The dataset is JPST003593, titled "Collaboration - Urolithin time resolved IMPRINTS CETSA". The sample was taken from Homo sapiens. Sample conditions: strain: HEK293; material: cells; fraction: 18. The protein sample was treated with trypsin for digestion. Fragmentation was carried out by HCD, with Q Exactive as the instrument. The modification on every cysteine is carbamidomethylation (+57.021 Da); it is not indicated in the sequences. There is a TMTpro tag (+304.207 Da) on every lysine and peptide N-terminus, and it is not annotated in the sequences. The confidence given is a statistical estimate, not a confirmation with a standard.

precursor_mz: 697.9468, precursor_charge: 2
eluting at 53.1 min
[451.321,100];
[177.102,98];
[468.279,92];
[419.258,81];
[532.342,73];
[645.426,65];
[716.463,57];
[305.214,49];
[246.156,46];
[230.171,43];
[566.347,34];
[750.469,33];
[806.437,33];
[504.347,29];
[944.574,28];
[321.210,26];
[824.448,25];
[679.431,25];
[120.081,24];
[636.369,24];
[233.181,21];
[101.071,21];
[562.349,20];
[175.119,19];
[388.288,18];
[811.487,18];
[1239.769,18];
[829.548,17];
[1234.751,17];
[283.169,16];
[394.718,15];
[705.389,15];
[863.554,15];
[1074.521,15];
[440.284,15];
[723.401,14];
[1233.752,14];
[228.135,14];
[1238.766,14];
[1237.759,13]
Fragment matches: cleaved tag 305.21 | b1 419.26 | y1 451.32 | a2 504.35 | b2 532.34 | y2 566.35 | b3 645.43 | y3 679.43 | b4 716.46 | y4 750.47 | b5 829.55 | y5 863.55 | b6 944.57
Potential peptides:
- NLLALDK 0.99
Modifications: only the fixed ones | Formula: C51[13C]14H113N11[15N]4O17 | Calculated mass: 1393.8790 Da | Precursor mass error: +0.0 ppm | Share of listed intensity explained: 46% | Cleavages seen: 6 of 6 | Source protein: Myoferlin (MYOF, Q9NZM1) | Residues: 1150-1156 | Measured neutral mass: 1393.879 Da